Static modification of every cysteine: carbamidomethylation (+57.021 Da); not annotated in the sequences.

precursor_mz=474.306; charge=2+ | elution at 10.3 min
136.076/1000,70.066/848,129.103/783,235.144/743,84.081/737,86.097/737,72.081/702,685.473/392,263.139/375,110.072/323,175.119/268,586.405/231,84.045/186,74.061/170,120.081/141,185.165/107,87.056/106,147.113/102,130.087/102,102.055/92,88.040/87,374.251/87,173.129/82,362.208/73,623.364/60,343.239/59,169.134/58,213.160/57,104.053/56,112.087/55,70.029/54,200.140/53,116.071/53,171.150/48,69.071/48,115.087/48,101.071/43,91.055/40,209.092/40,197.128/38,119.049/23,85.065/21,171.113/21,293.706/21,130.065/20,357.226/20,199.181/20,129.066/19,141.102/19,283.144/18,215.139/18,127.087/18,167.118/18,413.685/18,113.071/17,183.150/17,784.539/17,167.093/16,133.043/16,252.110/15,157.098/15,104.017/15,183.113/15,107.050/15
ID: YVVLVAKR
How sure: 0.95
Alternatives: nothing close
Chemical formula: C45H78N12O10
Theoretical neutral mass: 946.5964 Da
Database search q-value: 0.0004
From protein: 40S ribosomal protein S7 (PF3D7_1302800, Q8IET7)
Protein positions: 91-98
Measured neutral mass: 946.597 Da
Explained peaks: 136.08 (Imm-Y); 235.14 (a2); 84.08 (Imm-K-NH3); 86.10 (Imm-L/I); 72.08 (Imm-V); 685.47 (y6); 263.14 (b2); 175.12 (y1); 586.41 (y5); 185.17 (internal VL-CO); 374.25 (y3); 362.21 (b3); 343.24 (y6++); 213.16 (internal VL); 112.09 (Imm-R-NH3); 200.14 (internal AK); 171.11 (internal VA); 293.71 (y5++); 357.23 (y3-NH3); 784.54 (y7)

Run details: Derived from Plasmodium falciparum 3D7. Experimental condition: strain: 3D7; genotype: PfMed31 HA-tagged; treatment: bait: PfMed31-HA. Enzymatic digestion was performed using trypsin. For these measurements the instrument was Q Exactive.